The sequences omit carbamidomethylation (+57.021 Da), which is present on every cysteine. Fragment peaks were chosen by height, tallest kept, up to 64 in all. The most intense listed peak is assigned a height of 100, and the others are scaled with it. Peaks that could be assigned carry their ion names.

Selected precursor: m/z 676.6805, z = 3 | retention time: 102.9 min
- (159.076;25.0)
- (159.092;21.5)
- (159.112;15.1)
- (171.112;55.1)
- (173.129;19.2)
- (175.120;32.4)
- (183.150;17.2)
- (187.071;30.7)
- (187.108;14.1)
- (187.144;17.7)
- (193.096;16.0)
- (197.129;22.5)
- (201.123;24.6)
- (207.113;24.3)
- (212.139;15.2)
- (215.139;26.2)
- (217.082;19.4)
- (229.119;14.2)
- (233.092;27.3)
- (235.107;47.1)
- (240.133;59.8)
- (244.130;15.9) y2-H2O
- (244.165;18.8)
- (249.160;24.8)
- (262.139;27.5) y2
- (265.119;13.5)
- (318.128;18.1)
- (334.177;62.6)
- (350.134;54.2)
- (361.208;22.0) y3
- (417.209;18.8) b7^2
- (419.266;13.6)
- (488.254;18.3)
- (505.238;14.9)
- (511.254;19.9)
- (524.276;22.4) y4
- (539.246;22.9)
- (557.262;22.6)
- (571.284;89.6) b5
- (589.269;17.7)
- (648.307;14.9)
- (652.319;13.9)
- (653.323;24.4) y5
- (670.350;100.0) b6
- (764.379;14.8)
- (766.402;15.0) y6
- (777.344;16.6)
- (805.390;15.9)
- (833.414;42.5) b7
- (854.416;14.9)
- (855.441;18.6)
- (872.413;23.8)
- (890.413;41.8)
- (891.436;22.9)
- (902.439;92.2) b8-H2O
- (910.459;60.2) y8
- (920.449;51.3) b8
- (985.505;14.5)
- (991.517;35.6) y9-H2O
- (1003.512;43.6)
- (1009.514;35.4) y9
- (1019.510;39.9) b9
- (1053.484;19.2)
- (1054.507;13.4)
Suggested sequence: RVAEDVYSVVGSIEYVDK
Assignment confidence: 99%
Modified residues: none
Error: -0.7 ppm
Intensity explained: 37%
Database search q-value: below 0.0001
Organism: Cupriavidus metallidurans
Order not fixed by the main ion series: R1-D5, G11-S12, D17-K18

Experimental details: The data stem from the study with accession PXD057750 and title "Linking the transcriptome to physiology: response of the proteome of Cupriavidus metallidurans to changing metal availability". In terms of species, the sample is from Cupriavidus metallidurans CH34. The protease here was trypsin. Spectra were recorded on Orbitrap Exploris 480 using HCD fragmentation.